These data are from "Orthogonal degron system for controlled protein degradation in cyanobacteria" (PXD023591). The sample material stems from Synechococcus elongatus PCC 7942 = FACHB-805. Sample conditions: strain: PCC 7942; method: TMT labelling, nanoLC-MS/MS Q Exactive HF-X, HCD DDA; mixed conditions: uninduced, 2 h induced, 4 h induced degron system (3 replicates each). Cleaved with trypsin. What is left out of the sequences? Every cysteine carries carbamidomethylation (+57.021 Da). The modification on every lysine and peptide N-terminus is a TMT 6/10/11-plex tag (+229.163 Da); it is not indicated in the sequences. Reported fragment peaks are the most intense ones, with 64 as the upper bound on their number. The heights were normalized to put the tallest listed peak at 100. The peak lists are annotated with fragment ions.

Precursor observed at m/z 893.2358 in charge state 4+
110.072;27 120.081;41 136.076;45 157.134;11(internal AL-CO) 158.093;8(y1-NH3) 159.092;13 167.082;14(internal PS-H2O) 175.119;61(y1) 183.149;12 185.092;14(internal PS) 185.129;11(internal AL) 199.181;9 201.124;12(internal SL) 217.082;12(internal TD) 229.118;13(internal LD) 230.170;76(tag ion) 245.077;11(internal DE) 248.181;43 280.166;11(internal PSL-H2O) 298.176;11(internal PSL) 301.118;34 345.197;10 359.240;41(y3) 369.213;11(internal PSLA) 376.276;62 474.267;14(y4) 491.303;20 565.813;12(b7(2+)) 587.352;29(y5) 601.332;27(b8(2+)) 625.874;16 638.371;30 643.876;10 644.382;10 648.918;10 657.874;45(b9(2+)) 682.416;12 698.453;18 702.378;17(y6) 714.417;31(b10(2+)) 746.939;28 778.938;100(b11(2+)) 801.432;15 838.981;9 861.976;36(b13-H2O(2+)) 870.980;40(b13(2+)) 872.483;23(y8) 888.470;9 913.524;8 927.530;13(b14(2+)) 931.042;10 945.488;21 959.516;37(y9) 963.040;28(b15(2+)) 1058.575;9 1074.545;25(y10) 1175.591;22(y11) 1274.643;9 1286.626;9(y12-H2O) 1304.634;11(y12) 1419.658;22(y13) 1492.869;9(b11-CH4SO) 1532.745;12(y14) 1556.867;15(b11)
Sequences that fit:
  RNEILQM[+15.9949]ALLEPSLAILDETDSGLDIDALR, firm
Mods: oxidation on M7 | Chemical formula: C151[13C]4H262N39[15N]O53S | Theoretical neutral mass: 3568.8861 Da | Mass error: +7.8 ppm | Matched intensity: 62% | Backbone bonds with an ion: 20 of 29 | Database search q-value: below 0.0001 | Protein match: Iron-regulated ABC transporter ATPase subunit SufC (Synpcc7942_1736, Q31MF3)